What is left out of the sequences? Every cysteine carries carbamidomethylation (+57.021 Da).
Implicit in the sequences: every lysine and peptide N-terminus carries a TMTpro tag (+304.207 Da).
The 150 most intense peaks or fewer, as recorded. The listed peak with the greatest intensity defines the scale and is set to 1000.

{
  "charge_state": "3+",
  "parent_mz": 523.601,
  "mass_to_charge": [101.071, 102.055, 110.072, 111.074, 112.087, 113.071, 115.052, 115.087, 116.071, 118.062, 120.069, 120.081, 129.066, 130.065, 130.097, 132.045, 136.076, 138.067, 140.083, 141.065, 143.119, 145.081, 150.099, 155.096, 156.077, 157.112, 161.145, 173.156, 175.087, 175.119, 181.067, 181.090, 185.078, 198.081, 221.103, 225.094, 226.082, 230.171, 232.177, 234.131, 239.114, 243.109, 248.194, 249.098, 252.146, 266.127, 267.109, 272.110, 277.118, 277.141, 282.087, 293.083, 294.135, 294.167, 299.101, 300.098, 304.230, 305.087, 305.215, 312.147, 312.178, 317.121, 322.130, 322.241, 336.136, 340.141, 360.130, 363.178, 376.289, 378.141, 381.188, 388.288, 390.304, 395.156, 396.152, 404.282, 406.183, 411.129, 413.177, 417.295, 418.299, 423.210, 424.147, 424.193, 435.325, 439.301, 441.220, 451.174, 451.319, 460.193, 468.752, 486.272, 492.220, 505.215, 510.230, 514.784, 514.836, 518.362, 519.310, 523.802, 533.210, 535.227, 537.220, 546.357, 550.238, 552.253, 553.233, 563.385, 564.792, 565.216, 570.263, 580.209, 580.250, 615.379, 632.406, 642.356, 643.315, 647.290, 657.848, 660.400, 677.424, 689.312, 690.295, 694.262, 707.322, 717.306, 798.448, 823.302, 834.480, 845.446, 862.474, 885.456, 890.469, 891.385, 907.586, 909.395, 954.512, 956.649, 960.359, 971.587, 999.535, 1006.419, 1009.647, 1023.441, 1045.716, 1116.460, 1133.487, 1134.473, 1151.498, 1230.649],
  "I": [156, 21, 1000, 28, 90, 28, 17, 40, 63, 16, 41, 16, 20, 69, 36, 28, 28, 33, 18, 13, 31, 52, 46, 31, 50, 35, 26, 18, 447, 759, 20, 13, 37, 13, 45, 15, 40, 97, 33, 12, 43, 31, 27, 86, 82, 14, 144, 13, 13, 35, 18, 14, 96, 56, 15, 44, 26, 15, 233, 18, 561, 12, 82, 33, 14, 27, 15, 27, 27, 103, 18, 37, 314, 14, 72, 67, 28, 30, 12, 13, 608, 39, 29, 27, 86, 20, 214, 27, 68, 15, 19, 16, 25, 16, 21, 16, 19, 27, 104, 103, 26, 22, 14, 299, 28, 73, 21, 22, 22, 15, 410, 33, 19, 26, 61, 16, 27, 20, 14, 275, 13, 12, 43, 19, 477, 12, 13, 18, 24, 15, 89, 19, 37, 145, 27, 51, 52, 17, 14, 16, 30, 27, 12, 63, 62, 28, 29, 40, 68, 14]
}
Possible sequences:
- IQNW(+15.99)HEEHR (0.90)
Elemental formula: C62[13C]7H102N20[15N]2O20 | Monoisotopic mass: 1567.7816 Da | Matched intensity: 66% | Backbone bonds with an ion: 8 of 8 | Protein: Radixin (RDX, P35241) | Protein positions: 172-180 | Species: Homo sapiens | Precursor neutral mass: 1567.781 Da | Residues the ladder does not order: none
Peak labels:
ion	m/z
imm Q	101.071
imm E	102.055
imm H	110.072
imm H iso1	111.074
imm R-NH3	112.087
y1	175.119
internal HE-CO	239.114
internal QN	243.109
internal HE-H2O	249.098
internal HE	267.109
y2-H2O	294.167
whole tag	305.215
internal W(+15.99)H-CO	312.147
y2	312.178
internal W(+15.99)H	340.141
internal HEE-H2O	378.141
a1	390.304
internal HEE	396.152
b1	418.299
y3-H2O	423.210
y3-NH3	424.193
y3	441.220
a2	518.362
internal HEEH	533.210
b2	546.357
y4-H2O	552.253
y4-NH3	553.233
b6++	564.792
y4	570.263
a3	632.406
b3	660.400
y5-H2O	689.312
y5-NH3	690.295
y5	707.322
a4	834.480
b4-NH3	845.446
b4	862.474
y6-H2O	891.385
y6	909.395
b5	999.535
y7-NH3	1006.419
y7	1023.441
y8-H2O	1133.487
y8-NH3	1134.473
y8	1151.498

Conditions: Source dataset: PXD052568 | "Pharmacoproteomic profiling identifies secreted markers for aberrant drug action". The sample was prepared from Homo sapiens. Sample details: strain: HepaRG. Digestion enzyme: trypsin.